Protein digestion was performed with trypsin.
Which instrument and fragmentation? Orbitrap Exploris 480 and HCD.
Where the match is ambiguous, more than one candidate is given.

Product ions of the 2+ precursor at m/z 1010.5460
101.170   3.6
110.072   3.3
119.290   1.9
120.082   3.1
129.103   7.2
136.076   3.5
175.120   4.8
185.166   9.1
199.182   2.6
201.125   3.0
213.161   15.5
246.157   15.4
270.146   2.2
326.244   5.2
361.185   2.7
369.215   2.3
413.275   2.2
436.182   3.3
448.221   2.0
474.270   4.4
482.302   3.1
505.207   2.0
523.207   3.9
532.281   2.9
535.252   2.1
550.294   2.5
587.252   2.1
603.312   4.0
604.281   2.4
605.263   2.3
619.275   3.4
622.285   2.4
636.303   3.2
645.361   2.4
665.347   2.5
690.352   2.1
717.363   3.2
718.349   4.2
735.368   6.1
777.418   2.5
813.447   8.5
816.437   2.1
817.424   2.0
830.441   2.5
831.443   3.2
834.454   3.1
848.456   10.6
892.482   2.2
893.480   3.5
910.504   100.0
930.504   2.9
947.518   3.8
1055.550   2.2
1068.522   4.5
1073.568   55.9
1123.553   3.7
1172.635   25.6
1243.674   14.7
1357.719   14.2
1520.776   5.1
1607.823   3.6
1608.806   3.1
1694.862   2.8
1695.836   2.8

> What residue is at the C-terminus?
The residue is arginine (R).

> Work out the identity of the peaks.
175.12 y1 +R, 246.16 y2 +A, 361.19 y3 +D, 474.27 y4 +I, 603.31 y5 +E, 813.45 y7 +PL, 910.50 y8 +P, 1073.57 y9 +Y, 1172.64 y10 +V, 1243.67 y11 +A, 1357.72 y12 +N, 1520.78 y13 +Y, 1607.82 y14 +S, 213.16 b2 +IV, 326.24 b3 +L, 413.28 b4 +S, 777.42 b7 +SYN, 848.46 b8 +A, 947.52 b9 +V, 893.48 y8-17, 1055.55 y9-18, 482.30 b5-18, 645.36 b6-18, 830.44 b8-18, 930.50 b9-17, 185.17 a2, 201.13 int. LS, 436.18 int. SYNA, 448.22 int. YNAV, 136.08 imm(Y)

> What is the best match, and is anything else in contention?
#1 IVLSSYNAVYPPLEIDAR [near certain, 99%]

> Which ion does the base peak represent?
The signal at m/z 910.504 is annotated y8: the last 8 residues (PPLEIDAR), charge 1+.

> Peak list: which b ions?
b2, b3, b4, b7, b8 and b9.